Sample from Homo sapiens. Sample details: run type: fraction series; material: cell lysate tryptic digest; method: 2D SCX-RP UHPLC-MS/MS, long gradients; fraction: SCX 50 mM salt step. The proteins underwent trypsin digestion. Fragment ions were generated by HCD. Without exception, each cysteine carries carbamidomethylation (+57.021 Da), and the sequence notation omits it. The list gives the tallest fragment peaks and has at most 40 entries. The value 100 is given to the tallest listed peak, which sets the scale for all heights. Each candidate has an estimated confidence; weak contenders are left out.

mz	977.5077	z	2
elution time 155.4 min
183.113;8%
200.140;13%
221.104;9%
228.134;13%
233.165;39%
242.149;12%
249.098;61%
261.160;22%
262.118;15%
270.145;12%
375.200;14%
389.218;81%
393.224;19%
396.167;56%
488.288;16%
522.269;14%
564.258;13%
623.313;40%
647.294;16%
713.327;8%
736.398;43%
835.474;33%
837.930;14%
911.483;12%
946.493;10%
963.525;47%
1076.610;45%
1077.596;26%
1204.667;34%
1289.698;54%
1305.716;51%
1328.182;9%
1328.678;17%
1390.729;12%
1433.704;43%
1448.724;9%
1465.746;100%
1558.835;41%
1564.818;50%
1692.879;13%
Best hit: FIQVCTQLQVLTEAFR as its M+1 isotope
Confidence: fairly high
Mods: only the fixed ones | Molecular formula: C88H141N23O25S | Calculated monoisotopic mass: 1952.0190 Da | Intensity explained: 63% | Bonds covered: 12 of 15 | Source protein: Peflin (PEF1, Q9UBV8) | Protein positions: 243-258 | Taxon: Homo sapiens | Order not fixed by the main ion series: F1-I2, A14-R16
Fragment annotation:
| m/z | ion |
|---|---|
| 393.224 | y3+ |
| 522.269 | y4+ |
| 623.313 | y5+ |
| 736.398 | y6+ |
| 835.474 | y7+ |
| 963.525 | y8+ |
| 1076.610 | y9+ |
| 1204.667 | y10+ |
| 1305.716 | y11+ |
| 1465.746 | y12+ |
| 1564.818 | y13+ |
| 1692.879 | y14+ |
| 261.160 | b2+ |
| 389.218 | b3+ |
| 488.288 | b4+ |
| 946.493 | y8-NH3+ |
| 1448.724 | y12-NH3+ |
| 837.930 | y14-H2O++ |
| 233.165 | a2+ |
| 200.140 | QV-CO internal |
| 228.134 | QV internal |
| 242.149 | IQ internal |